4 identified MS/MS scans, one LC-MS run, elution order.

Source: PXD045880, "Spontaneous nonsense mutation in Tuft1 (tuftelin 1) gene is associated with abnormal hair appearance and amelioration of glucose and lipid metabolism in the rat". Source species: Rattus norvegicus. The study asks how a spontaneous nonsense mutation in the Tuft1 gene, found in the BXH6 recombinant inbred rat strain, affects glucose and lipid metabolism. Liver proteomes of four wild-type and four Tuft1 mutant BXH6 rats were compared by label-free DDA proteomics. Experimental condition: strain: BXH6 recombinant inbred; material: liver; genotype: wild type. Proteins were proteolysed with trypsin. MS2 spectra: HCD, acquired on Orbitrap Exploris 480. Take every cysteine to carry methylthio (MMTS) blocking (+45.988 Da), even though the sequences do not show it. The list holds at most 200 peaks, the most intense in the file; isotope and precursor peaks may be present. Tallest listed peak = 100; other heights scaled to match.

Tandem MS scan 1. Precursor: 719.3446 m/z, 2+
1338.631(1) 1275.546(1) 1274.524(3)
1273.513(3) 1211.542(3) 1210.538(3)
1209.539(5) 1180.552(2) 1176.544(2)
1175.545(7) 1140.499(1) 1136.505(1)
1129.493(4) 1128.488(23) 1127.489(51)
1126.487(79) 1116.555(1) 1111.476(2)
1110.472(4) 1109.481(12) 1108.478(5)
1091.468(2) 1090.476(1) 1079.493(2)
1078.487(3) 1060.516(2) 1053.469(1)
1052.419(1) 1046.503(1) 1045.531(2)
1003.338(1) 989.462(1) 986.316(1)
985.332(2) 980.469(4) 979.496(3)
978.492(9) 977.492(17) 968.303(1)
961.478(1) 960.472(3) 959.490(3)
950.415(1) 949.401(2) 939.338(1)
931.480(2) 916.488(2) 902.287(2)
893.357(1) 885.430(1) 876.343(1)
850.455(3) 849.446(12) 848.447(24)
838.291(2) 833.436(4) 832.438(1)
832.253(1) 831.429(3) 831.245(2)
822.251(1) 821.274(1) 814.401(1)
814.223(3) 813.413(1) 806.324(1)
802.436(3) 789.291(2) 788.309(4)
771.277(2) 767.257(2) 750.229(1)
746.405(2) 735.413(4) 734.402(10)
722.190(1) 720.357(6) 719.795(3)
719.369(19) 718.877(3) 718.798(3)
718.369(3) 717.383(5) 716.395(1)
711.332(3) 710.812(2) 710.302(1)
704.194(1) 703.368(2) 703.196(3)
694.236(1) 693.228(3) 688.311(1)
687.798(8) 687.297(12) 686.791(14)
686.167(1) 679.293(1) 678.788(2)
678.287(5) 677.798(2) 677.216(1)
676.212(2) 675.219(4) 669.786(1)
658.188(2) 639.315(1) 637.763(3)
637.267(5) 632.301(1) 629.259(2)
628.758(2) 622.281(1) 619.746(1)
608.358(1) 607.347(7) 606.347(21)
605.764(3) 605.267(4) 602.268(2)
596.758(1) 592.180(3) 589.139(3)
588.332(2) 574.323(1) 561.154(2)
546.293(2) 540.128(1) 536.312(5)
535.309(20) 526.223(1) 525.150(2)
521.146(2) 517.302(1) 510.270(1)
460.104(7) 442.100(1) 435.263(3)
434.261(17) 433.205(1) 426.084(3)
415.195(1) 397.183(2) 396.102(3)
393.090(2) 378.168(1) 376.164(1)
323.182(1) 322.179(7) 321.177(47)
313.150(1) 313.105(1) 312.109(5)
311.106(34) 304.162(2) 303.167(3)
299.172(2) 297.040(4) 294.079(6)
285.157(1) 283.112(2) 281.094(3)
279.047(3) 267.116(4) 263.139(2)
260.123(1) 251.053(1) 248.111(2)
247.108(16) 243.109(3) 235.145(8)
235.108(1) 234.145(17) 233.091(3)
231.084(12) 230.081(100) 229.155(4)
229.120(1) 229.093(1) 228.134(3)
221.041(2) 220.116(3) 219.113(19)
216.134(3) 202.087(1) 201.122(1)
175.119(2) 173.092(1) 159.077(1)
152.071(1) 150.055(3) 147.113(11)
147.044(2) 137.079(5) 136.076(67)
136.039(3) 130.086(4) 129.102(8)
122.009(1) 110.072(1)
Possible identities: {"VYDEEVEDQALK": "very likely, 90%"}
Molecular formula: C62H96N14O25; Order not fixed by the main ion series: V1-Y2, D8-L11
Matched peaks: 147.113 [y1], 574.323 [y5], 703.368 [y6], 802.436 [y7], 931.480 [y8], 1060.516 [y9], 1175.545 [y10], 263.139 [b2], 378.168 [b3], 129.102 [y1-H2O], 130.086 [y1-NH3], 235.145 [a2], 136.076 [Y immonium], 137.079 [Y immonium isotope], 1176.544 [y10 isotope]
Looks chimeric with: YM(ox)CENQATISSK, 2+, precursor 718.80. Ions: 234.145 [y2], 311.106 [b2], 321.177 [y3], 434.261 [y4], 460.104 [b3], 535.309 [y5], 606.347 [y6], 734.402 [y7], 831.245 [b6], 848.447 [y8], 902.287 [b7], 977.492 [y9], 1003.338 [b8], 1126.487 [y10]

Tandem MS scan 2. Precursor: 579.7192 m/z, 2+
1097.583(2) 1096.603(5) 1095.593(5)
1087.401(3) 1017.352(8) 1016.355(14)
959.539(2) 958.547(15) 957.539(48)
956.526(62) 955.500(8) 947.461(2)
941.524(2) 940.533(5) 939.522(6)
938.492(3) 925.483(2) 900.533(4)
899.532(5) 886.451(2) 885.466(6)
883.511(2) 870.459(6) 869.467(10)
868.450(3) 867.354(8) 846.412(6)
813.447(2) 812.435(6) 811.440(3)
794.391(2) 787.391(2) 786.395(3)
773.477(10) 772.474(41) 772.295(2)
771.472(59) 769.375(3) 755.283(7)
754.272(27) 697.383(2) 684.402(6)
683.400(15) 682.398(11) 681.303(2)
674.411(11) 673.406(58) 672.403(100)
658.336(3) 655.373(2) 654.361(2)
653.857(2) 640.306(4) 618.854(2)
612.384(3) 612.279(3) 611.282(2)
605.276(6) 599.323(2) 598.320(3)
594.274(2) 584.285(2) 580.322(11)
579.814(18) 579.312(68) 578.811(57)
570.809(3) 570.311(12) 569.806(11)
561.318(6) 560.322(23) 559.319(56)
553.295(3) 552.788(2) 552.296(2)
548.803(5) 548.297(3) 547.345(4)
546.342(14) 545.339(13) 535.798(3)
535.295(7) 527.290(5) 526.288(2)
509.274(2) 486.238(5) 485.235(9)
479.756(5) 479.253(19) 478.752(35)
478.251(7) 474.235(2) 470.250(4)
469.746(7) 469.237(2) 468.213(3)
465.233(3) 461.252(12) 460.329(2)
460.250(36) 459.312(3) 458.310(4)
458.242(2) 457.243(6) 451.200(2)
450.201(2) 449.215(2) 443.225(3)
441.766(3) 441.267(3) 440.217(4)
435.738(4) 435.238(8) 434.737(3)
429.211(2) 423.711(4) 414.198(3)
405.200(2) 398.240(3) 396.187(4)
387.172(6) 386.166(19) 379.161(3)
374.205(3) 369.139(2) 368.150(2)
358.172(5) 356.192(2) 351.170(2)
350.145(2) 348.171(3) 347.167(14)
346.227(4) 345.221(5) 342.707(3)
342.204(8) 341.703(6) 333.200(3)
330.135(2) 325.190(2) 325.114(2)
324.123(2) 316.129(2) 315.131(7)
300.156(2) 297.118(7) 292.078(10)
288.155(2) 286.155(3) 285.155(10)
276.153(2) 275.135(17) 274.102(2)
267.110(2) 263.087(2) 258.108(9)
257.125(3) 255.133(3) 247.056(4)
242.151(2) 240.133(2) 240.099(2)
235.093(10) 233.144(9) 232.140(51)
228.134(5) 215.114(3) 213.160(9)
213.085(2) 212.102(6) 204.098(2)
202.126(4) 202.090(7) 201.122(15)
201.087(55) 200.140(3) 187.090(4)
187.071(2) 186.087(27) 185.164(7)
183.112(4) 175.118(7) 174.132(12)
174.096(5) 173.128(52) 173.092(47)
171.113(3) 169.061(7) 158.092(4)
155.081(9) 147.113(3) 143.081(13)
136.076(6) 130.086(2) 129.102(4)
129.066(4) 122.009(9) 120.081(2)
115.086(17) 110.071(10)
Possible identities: {"AACICAEEEK": "very likely, 90%"}
Molecular formula: C44H75N11O17S4; From protein: Similar to phospholipase A2, group XIIB, isoform CRA_c (Pla2g12b, A6K3U7); Order not fixed by the main ion series: A6-E7
Matched peaks: 147.113 [y1], 276.153 [y2], 405.200 [y3], 605.276 [y5], 754.272 [y6], 867.354 [y7], 1016.355 [y8], 1087.401 [y9], 143.081 [b2], 292.078 [b3], 129.102 [y1-H2O], 130.086 [y1-NH3], 115.086 [a2], 755.283 [y6 isotope], 1017.352 [y8 isotope]
Looks chimeric with: AEGQVLVLDGR, 2+, precursor 578.82. Ions: 175.118 [y1], 201.087 [b2], 232.140 [y2], 258.108 [b3], 347.167 [y3], 386.166 [b4], 460.250 [y4], 485.235 [b5], 559.319 [y5], 598.320 [b6], 672.403 [y6], 697.383 [b7], 771.472 [y7], 899.532 [y8]

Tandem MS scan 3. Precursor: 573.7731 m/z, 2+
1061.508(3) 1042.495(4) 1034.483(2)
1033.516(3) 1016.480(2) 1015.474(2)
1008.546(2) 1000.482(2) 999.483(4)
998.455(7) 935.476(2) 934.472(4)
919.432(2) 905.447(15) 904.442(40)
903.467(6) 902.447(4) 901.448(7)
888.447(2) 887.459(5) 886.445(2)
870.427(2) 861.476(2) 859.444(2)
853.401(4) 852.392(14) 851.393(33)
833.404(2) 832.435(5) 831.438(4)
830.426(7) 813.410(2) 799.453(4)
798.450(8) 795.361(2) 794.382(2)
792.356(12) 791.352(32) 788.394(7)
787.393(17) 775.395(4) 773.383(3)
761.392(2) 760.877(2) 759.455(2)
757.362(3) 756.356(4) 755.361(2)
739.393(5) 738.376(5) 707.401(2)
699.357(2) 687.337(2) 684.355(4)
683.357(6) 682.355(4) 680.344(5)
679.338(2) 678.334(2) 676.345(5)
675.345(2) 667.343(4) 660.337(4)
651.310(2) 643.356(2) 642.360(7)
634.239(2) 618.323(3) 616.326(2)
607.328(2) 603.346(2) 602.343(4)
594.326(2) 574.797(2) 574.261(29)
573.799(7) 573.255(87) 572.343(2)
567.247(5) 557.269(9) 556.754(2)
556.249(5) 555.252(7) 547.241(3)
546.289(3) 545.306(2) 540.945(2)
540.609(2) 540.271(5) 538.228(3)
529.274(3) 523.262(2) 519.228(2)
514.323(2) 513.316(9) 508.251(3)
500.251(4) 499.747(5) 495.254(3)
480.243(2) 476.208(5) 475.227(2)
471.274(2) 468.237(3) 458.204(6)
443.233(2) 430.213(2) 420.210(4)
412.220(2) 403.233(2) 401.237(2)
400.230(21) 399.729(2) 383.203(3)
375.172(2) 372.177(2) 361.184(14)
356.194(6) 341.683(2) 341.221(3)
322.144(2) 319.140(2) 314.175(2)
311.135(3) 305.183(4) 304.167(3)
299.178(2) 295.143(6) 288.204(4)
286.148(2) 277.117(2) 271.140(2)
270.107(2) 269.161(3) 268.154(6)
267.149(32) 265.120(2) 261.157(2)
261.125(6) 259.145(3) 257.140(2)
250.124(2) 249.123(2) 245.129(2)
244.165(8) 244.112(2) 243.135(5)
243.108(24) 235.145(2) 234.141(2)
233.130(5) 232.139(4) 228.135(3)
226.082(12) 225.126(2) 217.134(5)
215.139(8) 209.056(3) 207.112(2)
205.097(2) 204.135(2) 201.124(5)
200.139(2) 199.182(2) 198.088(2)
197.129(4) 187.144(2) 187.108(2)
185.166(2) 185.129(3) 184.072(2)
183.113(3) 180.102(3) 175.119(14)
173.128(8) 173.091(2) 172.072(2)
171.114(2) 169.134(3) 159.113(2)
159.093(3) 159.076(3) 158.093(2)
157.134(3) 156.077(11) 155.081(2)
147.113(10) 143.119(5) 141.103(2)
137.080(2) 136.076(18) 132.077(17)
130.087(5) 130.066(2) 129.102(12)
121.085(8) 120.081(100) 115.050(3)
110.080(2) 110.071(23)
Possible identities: {"NQLCEIPQR": "near certain, 99%"}
Molecular formula: C46H79N15O15S2; From protein: Leucine rich repeat containing 40 (Lrrc40, A0A8I6GL58); Order not fixed by the main ion series: N1-Q2, P7-Q8
Matched peaks: 175.119 [y1], 400.230 [y3], 513.316 [y4], 642.360 [y5], 791.352 [y6], 904.442 [y7], 243.108 [b2], 356.194 [b3], 634.239 [b5], 158.093 [y1-NH3], 286.148 [y2-NH3], 383.203 [y3-NH3], 1015.474 [y8-NH3], 226.082 [b2-NH3], 244.112 [b2 isotope], 401.237 [y3 isotope], 514.323 [y4 isotope], 792.356 [y6 isotope], 905.447 [y7 isotope], 1016.480 [y8-NH3 isotope]

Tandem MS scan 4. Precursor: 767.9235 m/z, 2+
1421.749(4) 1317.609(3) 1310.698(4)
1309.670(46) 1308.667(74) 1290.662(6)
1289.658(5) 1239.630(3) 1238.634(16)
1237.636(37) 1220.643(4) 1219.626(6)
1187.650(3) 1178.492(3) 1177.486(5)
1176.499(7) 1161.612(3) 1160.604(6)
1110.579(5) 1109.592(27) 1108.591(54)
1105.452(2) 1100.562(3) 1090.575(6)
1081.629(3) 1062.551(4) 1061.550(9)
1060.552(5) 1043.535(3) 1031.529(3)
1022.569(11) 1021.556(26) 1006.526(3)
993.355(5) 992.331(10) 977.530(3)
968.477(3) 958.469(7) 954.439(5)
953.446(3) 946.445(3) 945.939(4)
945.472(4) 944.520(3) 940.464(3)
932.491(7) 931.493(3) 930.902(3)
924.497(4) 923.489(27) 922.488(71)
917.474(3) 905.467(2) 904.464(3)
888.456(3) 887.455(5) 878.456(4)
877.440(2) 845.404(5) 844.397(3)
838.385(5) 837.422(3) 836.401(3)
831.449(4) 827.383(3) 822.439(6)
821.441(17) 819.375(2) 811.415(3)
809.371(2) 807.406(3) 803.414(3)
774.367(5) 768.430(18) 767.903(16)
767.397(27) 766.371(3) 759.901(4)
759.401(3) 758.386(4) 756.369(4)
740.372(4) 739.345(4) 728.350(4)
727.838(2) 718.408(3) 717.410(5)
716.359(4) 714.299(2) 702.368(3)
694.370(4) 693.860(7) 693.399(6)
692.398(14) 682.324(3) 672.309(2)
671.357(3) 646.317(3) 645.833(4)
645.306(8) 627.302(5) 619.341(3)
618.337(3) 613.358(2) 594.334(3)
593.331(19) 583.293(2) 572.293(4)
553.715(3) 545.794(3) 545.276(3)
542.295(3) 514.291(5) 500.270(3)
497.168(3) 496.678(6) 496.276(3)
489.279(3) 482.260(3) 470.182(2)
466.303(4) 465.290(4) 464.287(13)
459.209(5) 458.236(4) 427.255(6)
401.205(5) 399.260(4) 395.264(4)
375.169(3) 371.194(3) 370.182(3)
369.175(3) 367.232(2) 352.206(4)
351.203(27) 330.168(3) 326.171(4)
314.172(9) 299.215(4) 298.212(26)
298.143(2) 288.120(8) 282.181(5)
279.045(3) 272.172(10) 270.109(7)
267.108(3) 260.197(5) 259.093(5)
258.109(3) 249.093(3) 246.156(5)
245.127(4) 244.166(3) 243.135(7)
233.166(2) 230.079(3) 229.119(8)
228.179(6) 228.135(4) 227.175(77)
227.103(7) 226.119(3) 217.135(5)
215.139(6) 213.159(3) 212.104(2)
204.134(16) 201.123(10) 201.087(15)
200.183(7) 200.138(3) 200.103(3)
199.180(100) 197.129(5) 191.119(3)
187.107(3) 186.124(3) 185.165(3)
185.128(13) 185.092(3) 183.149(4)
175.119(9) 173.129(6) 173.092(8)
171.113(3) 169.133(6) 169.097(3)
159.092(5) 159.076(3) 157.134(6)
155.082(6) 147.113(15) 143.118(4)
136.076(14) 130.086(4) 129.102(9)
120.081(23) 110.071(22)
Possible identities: {"LLAESVTEVEIFGK": "near certain, 99%"}
Molecular formula: C70H115N15O23; Order not fixed by the main ion series: none
Matched peaks: 147.113 [y1], 204.134 [y2], 351.203 [y3], 464.287 [y4], 593.331 [y5], 692.398 [y6], 821.441 [y7], 922.488 [y8], 1021.556 [y9], 1108.591 [y10], 1237.636 [y11], 1308.667 [y12], 1421.749 [y13], 227.175 [b2], 298.212 [b3], 427.255 [b4], 514.291 [b5], 613.358 [b6], 129.102 [y1-H2O], 130.086 [y1-NH3], 186.124 [y2-H2O], 187.107 [y2-NH3], 1090.575 [y10-H2O], 545.794 [y10-H2O(2+)], 1219.626 [y11-H2O], 1290.662 [y12-H2O], 645.833 [y12-H2O(2+)], 702.368 [y13-H2O(2+)], 496.276 [b5-H2O], 199.180 [a2], 399.260 [a4], 759.401 [p-NH3(2+)], 157.134 [int(LA-CO)], 173.092 [int(AE-CO)], 173.129 [int(VT-CO)], 185.128 [int(LA)], 201.087 [int(AE)], 201.123 [int(VT)], 215.139 [int(EI-CO)], 229.119 [int(EV)], 243.135 [int(EI)], 270.109 [int(AES-H2O)], 288.120 [int(AES)], 314.172 [int(LAE)], 330.168 [int(VTE)], 401.205 [int(LAES)], 459.209 [int(TEVE)], 120.081 [F immonium], 200.183 [a2 isotope], 228.179 [b2 isotope], 299.215 [b3 isotope], 352.206 [y3 isotope], 465.290 [y4 isotope], 594.334 [y5 isotope], 693.399 [y6 isotope], 759.901 [p-NH3(2+) isotope], 822.439 [y7 isotope], 923.489 [y8 isotope], 924.497 [y8 2nd isotope], 1109.592 [y10 isotope], 1238.634 [y11 isotope], 1239.630 [y11 2nd isotope], 1309.670 [y12 isotope]